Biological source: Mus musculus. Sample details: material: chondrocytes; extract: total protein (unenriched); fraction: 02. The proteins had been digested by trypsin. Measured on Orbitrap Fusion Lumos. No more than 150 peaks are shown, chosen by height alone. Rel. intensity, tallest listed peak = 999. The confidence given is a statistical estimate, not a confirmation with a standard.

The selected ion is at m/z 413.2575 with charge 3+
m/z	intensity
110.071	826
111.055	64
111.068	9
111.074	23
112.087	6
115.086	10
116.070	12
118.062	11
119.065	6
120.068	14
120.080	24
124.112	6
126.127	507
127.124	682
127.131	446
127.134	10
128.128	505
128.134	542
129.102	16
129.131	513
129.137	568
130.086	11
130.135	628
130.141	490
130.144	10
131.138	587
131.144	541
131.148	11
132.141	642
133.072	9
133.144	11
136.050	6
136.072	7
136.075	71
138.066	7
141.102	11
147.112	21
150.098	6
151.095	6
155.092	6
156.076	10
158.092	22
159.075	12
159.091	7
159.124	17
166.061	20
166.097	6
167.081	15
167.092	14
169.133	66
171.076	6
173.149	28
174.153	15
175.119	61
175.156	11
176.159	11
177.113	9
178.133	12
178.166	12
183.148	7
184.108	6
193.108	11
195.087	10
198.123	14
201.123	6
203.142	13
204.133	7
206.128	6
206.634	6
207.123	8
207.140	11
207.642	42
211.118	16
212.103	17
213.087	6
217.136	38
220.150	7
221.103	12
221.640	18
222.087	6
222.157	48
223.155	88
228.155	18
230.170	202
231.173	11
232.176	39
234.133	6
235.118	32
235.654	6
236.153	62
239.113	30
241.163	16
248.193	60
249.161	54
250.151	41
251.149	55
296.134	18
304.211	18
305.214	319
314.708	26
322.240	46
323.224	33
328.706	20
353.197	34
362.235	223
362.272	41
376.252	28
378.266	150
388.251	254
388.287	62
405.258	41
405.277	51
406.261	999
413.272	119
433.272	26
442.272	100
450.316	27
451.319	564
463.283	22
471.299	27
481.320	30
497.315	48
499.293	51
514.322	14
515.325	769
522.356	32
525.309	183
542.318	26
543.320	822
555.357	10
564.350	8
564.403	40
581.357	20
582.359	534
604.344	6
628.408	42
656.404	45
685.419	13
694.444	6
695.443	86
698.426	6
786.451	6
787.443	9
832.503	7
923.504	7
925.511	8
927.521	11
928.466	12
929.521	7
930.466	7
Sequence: (tmtpro)-ASFLLNLR
Estimated probability: 80%
Runners-up: none
Precursor neutral mass: 1236.751 Da
Fragment assignments:
175.119,y(1)
515.325,y(4)
628.408,y(5)
314.708,y(5)^2
388.251,y(6)^2
376.252,b(1)
463.283,b(2)
158.092,y(1)-NH3
497.315,y(4)-H2O
582.359,a(3)
112.087,immonium R-NH3
120.080,immonium F
305.214,cleaved tag
126.127,reporter ion
127.124,reporter ion
127.131,reporter ion
127.134,reporter ion
128.128,reporter ion
128.134,reporter ion
129.131,reporter ion
129.137,reporter ion
130.135,reporter ion
130.141,reporter ion
130.144,reporter ion
131.138,reporter ion
131.144,reporter ion
131.148,reporter ion
132.141,reporter ion
133.144,reporter ion